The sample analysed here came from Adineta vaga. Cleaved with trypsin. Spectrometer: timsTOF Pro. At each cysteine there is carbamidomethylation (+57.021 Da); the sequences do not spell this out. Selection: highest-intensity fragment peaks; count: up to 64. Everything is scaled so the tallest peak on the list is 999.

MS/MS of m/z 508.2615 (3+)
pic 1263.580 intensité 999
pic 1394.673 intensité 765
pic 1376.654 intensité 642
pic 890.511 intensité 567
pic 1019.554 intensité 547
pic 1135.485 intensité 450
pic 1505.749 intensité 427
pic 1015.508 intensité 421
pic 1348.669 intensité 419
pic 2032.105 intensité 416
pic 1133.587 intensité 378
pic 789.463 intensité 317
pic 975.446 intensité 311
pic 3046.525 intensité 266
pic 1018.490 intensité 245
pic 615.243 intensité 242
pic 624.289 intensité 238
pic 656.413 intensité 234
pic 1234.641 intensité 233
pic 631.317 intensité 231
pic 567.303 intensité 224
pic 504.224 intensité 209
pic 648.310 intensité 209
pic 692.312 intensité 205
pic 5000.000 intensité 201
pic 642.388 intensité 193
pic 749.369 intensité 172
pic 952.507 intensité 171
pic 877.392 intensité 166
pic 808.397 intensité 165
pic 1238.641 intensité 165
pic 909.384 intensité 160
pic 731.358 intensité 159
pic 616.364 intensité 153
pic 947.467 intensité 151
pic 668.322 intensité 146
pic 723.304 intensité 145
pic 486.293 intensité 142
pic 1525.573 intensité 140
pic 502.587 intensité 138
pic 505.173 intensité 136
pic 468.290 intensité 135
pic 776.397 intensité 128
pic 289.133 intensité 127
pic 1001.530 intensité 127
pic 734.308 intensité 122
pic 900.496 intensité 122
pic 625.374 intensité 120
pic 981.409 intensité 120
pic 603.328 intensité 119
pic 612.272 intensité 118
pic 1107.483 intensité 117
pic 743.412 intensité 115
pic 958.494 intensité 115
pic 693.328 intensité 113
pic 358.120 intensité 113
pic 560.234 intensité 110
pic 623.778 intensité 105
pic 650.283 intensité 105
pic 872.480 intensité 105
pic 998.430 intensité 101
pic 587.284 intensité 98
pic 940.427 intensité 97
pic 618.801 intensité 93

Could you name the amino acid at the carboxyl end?
Lysine, written K.

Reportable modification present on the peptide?
Negative.

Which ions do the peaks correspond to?
486.29 = y_4; 642.39 = y_5 +R; 789.46 = y_6 +F; 890.51 = y_7 +T; 1019.55 = y_8 +E; 1133.59 = y_9 +N; 567.30 = y_9++; 1234.64 = y_10 +T; 1394.67 = y_11 +C; 289.13 = b_2 +KC; 504.22 = b_4 +TN; 734.31 = b_6 +ET; 1263.58 = b_10; 1376.65 = b_11 +L; 625.37 = y_5-NH3; 623.78 = b_10-NH3++; 1348.67 = a_11; 502.59 = precursor-NH3+++; 505.17 = int CTNE

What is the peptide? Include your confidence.
KCTNETFRPELK
ID confidence: firm

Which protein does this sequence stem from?
Elongator complex protein 3 (XAT740_LOCUS6094, A0A813WWF7, Adineta ricciae), residues 455 to 466; number of other genes with the same peptide: 7.